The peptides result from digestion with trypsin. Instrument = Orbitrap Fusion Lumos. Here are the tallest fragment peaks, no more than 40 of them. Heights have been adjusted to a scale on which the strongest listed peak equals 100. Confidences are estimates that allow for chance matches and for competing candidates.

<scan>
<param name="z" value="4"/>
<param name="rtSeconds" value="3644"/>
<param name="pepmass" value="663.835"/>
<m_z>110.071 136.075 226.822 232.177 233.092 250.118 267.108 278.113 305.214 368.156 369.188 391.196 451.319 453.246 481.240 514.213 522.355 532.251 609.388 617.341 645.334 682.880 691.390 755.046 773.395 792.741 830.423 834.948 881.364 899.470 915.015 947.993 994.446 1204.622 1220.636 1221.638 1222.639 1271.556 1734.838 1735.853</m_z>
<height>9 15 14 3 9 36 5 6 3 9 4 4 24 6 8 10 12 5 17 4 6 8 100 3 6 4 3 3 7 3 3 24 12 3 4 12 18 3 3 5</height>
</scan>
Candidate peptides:
#1 NYLTEHPEATDPRDYLQSAK(tmtpro) - fairly high, 90%
Modified residues: a TMTpro tag on K20
Chemical formula: C110[13C]7H179N29[15N]2O39
Intensity explained: 74%
Cleavages seen: 9 of 19
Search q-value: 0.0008
Precursor neutral mass: 2651.311 Da
Identified fragments: H immonium at 110.071 | Y immonium at 136.075 | a2 at 250.118 | int. EH at 267.108 | b2 at 278.113 | intact tag at 305.214 | int. TEH at 368.156 | int. DPR at 369.188 | b3 at 391.196 | y1 at 451.319 | int. LTEH at 481.240 | int. PEATD at 514.213 | y2 at 522.355 | int. PRDY at 532.251 | y3 at 609.388 | int. PRDYL at 645.334 | y9-NH3++ at 682.880 | y9++ at 691.390 | int. PRDYLQ at 773.395 | y12++ at 834.948 | y13++ at 899.470 | y14++ at 947.993 | b11 at 1271.556